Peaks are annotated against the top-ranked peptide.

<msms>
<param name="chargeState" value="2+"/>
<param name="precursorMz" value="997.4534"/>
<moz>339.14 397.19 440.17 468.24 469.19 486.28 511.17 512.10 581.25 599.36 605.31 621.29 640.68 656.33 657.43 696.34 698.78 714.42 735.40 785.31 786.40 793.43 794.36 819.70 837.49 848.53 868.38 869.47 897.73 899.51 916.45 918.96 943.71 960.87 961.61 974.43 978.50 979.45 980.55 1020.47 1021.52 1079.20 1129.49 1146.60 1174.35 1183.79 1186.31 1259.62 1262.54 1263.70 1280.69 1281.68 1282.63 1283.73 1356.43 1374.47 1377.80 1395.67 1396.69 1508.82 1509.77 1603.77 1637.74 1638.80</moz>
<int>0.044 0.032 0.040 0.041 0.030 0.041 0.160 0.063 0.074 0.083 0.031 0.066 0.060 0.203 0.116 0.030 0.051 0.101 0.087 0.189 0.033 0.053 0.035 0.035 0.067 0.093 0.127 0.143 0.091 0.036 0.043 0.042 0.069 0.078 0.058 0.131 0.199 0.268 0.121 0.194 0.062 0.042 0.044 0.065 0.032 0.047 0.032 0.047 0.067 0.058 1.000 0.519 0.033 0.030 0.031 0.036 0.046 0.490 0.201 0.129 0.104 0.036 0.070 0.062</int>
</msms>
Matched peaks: y5 at 621.29 | y6 at 735.40 | y7 at 848.53 | y9 at 1020.47 | y9²⁺ at 511.17 | y11 at 1280.69 | y12 at 1395.67 | y13 at 1508.82 | y14 at 1637.74 | y16²⁺ at 897.73 | b5 at 486.28 | b6 at 599.36 | b7 at 714.42 | b9 at 974.43 | b11 at 1146.60 | b12 at 1259.62 | b15 at 1603.77 | y11-H2O at 1262.54 | y12-H2O at 1377.80 | b4-H2O at 339.14 | b5-H2O at 468.24 | b6-H2O at 581.25 | b7-H2O at 696.34 | b8-H2O at 793.43 | b11-NH3 at 1129.49 | b8-H2O 13C at 794.36 | y9 13C at 1021.52 | y11 13C at 1281.68 | y12 13C at 1396.69 | y13 13C at 1509.77 | y14 13C at 1638.80
Best match: EAGVEIDPYGDLNTESER [very strong]
Chemical formula: C83H128N22O35; Calculated mass: 1992.8912 Da; Mass error: +0.5 ppm; Share of listed intensity explained: 63%; Bond coverage: 10 of 17; Observed mass: 1992.892 Da; Order not shown by the fragments: E1-A2, G3-V4, P8-Y9, G10-D11, T14-E15, S16-R18

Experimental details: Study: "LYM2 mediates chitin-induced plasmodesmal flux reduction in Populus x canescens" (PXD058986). Species: Populus tremula x Populus alba. Experimental condition: strain: INRA 717-1B4; material: leaf; extract: chitin bead affinity pull-down, SDS-PAGE gel slice in-gel tryptic digest. Proteolytic enzyme: trypsin. Acquired on LTQ Orbitrap Velos. Fragment masses are of low resolution, good to about 0.5 m/z.